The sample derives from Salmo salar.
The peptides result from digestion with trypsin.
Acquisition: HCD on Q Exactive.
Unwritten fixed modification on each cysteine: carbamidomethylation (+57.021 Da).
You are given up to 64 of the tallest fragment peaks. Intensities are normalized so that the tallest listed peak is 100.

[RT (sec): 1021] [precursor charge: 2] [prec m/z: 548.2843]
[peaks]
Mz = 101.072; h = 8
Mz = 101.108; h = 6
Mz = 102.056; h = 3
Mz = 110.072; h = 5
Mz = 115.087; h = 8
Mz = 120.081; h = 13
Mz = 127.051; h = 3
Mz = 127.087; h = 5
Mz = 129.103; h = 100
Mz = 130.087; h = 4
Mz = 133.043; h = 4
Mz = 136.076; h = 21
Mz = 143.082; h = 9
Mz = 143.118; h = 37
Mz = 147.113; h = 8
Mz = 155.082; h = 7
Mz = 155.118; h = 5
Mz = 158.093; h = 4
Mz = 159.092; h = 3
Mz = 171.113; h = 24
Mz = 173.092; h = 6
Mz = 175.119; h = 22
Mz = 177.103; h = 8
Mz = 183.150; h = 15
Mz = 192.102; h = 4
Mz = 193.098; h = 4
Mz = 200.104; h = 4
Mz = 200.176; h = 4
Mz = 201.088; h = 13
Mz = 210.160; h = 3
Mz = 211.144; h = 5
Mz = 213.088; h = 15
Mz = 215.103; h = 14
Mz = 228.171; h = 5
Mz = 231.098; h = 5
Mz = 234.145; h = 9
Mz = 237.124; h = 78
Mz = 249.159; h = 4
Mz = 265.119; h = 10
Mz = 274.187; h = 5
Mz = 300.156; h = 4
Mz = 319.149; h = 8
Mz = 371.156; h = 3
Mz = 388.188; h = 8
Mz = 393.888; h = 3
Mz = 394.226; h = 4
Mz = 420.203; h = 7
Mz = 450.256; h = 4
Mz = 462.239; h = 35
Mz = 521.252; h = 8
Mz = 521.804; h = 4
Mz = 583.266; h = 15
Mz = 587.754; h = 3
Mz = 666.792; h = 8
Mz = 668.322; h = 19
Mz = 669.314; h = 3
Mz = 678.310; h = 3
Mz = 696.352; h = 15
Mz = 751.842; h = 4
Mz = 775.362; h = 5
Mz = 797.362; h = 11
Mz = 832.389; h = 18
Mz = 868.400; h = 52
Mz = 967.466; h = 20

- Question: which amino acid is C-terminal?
  Arginine, symbol R.

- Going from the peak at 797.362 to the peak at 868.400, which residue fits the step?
  Gap of 71.038 observed, consistent with residue mass 71.037 for alanine (A).

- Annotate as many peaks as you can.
  - 101.108: a1+
- 102.056: immonium E
- 120.081: immonium F
- 133.043: immonium C(cam)
- 158.093: y1-NH3+
- 175.119: y1+
- 200.176: a2+
- 210.160: b2-H2O+
- 211.144: b2-NH3+
- 228.171: b2+
- 274.187: y2+
- 300.156: VAE internal
- 521.252: y4+
- 668.322: y5+
- 797.362: y6+
- 868.400: y7+
- 967.466: y8+

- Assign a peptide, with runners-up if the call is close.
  {"KVAEFSCVR": "confident"}